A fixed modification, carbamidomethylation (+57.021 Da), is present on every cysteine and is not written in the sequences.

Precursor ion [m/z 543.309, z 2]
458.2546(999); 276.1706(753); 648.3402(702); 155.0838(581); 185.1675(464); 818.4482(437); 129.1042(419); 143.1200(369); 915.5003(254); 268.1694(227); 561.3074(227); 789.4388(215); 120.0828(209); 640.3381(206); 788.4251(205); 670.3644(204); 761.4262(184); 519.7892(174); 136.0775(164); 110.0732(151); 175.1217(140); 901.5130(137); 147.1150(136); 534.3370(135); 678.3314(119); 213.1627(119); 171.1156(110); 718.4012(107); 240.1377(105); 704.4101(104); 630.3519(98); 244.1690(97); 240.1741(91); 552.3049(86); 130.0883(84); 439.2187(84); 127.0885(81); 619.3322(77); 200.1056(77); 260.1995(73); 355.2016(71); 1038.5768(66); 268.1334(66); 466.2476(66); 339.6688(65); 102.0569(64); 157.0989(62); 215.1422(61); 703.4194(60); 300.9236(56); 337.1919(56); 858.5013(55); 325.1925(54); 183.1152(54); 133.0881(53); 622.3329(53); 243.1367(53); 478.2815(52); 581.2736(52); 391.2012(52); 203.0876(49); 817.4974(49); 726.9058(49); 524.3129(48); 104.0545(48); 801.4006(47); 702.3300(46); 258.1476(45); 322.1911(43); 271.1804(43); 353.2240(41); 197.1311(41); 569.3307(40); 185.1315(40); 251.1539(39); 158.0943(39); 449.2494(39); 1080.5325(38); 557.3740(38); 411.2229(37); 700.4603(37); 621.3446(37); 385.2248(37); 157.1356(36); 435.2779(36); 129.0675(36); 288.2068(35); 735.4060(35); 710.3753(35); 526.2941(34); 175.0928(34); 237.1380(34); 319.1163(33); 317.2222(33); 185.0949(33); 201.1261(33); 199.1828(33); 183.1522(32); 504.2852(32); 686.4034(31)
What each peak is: a2 at 143.12; y1-NH3 at 158.09; b2 at 171.12; y1 at 175.12; int GIS-H2O at 240.14; a3 at 240.17; int GIS at 258.15; b3 at 268.17; y2 at 276.17; b4 at 325.19; int PGIS at 355.20; y3 at 391.20; y9-H2O++ at 449.25; y9++ at 458.25; y4 at 504.29; y5 at 561.31; y6 at 648.34; y7 at 761.43; y8 at 818.45; y9 at 915.50
Putative IDs:
1. GIPGISGIDTR (confidence 99%)
Mods: none | Intensity explained: 41% | Cleavages seen: 9 of 10 | Species: Brochothrix thermosphacta | Neutral mass: 1084.603 Da
Probable co-eluting peptide: AGAVAVMALER (2+), giving b2 at 129.07; b3 at 200.11; y5 at 619.33; y6 at 718.40; y7 at 789.44

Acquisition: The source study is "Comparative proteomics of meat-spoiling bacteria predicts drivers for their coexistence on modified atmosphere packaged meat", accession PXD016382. Experimental condition: material: bacterial cells; medium: meat simulation medium; time: exponential growth phase. Peptides were produced with trypsin as the protease. Fragment spectra were generated by HCD and measured on Q Exactive HF-X.